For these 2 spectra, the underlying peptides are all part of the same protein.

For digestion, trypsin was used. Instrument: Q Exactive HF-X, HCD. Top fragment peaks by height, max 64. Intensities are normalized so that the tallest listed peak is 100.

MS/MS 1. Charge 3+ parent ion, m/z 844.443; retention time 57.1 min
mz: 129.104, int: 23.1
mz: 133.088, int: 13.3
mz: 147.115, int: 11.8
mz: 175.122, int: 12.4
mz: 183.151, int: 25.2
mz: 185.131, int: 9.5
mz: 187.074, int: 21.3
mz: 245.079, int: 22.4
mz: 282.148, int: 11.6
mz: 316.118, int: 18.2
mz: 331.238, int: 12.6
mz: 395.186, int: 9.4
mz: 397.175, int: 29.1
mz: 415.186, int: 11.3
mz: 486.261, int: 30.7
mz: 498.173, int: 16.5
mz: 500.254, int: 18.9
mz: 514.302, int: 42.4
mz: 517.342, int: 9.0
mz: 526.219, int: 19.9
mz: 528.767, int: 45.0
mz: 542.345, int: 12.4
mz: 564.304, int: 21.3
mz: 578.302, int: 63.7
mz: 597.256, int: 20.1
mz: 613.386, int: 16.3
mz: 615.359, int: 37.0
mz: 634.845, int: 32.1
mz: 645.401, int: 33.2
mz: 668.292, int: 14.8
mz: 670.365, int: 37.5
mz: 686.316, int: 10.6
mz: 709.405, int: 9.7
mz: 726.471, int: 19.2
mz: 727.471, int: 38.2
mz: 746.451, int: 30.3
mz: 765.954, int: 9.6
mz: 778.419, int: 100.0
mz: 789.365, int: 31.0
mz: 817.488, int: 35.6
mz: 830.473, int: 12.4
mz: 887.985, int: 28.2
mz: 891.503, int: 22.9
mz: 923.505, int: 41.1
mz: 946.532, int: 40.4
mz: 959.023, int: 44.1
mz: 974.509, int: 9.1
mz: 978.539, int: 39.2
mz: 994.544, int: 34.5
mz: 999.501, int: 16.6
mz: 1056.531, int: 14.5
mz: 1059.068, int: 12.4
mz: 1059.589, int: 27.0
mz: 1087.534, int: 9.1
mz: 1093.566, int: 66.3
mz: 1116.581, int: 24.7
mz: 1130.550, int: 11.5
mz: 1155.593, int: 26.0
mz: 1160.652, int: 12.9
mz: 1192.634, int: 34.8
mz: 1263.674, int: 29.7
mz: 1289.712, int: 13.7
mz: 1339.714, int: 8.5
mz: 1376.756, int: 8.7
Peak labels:
147.115: y1 +K
331.238: y3 +AL
517.342: y5 +SV
645.401: y7 +GA
746.451: y8 +T
817.488: y9 +A
946.532: y10 +E
1289.712: y13 +ETL
709.405: y14++ +K
765.954: y15++ +L
830.473: y16++ +E
887.985: y17++ +N(deam)
923.505: y18++ +A
959.023: y19++ +A
994.544: y20++ +A
1059.068: y21++ +E
1116.581: y22++ +D
187.074: b2 +EG
415.186: b4 +LD
129.104: y1-H2O
1192.634: y24-H2O++
282.148: b3-H2O
397.175: b4-H2O
526.219: b5-H2O
597.256: b6-H2O
668.292: b7-H2O
316.118: int DEA
486.261: int N(deam)ELK
Best match: EGLDEAAAN(deam)ELKETLEATGASVALK, 0.99

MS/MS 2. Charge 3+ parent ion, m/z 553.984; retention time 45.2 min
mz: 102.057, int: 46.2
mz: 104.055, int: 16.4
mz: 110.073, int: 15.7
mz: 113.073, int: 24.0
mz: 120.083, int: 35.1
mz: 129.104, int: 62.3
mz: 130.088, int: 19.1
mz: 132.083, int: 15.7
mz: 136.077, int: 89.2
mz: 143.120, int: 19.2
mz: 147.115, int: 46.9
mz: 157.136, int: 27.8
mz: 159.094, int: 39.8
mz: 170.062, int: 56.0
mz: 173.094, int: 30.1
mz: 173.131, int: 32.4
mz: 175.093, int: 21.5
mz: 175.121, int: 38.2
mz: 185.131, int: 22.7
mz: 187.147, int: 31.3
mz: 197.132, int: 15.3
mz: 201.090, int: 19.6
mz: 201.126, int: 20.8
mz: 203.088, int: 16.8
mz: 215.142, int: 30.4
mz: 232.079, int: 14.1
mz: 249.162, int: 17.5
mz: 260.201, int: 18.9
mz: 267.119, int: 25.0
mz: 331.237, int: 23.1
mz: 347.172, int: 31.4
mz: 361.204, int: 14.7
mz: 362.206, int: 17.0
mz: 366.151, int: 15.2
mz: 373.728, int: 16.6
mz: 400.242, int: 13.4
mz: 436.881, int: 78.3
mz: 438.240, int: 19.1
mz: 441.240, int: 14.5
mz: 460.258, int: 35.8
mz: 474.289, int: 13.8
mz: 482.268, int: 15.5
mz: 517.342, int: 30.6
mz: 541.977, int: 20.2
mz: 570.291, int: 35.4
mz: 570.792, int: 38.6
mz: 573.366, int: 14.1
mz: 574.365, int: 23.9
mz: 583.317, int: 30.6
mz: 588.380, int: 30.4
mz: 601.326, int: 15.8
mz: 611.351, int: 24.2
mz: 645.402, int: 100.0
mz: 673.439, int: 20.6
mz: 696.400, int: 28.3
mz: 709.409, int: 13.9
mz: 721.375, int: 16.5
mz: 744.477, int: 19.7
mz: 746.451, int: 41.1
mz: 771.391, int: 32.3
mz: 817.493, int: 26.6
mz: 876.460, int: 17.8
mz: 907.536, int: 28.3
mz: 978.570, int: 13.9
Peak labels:
147.115: y1 +K
260.201: y2 +L
331.237: y3 +A
517.342: y5 +SV
588.380: y6 +A
645.402: y7 +G
746.451: y8 +T
373.728: y8++
817.493: y9 +A
709.409: y14++
601.326: b5
129.104: y1-H2O
130.088: y1-NH3
400.242: y9-H2O++
482.268: b4-H2O
583.317: b5-H2O
696.400: b6-H2O
102.057: a1
215.142: a2
Best match: ELKETLEATGASVALK, 0.99

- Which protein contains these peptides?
  Large ribosomal subunit protein bL12 (rplL, A0A9Q3SVM8, Leuconostoc gasicomitatum).

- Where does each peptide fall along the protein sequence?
  EGLDEAAANELKETLEATGASVALK (97-121), ELKETLEATGASVALK (106-121).

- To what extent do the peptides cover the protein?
  21% (25 of 121 residues).